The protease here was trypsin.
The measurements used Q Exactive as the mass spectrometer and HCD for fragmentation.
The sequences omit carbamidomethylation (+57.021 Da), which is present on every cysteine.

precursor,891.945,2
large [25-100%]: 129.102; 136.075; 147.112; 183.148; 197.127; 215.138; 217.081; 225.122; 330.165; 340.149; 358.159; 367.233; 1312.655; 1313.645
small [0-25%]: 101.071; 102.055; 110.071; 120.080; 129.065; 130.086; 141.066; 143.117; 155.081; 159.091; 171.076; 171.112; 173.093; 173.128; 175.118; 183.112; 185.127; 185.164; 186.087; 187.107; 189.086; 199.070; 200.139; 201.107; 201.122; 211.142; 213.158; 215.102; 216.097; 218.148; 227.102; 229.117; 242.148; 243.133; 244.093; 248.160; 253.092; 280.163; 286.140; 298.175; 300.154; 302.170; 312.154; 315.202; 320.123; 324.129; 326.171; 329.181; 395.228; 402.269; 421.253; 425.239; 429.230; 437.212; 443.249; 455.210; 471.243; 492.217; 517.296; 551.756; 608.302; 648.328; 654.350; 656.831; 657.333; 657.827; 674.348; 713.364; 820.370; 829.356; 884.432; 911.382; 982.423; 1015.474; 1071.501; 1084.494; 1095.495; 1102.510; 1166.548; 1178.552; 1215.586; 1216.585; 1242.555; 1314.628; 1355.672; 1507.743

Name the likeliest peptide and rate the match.
ELDLPLSMTEHDALAK
Probability correct: 0.99

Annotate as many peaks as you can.
147.112 y1, 218.148 y2, 402.269 y4, 517.296 y5, 654.350 y6, 884.432 y8, 1015.474 y9, 1102.510 y10, 551.756 y10 2+, 1215.586 y11, 608.302 y11 2+, 1312.655 y12, 656.831 y12 2+, 713.364 y13 2+, 243.133 b2, 358.159 b3, 471.243 b4, 129.102 y1-H2O, 130.086 y1-NH3, 200.139 y2-H2O, 201.122 y2-NH3, 1084.494 y10-H2O, 225.122 b2-H2O, 340.149 b3-H2O, 102.055 a1, 215.138 a2, 330.165 a3, 443.249 a4, 183.148 int(LP-CO), 185.127 int(AL), 211.142 int(LP), 229.117 int(LD), 253.092 int(HD), 280.163 int(PLS-H2O), 298.175 int(PLS), 300.154 int(DAL), 320.123 int(SMT), 324.129 int(HDA), 326.171 int(DLP), 437.212 int(HDAL), 110.071 imm. H, 657.333 y12 2+ M+1, 1216.585 y11 M+1

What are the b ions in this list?
b2, b3 and b4.

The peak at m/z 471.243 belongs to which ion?
The annotation at m/z 471.243 is b4, which stands for the first 4 residues (ELDL), charge 1+.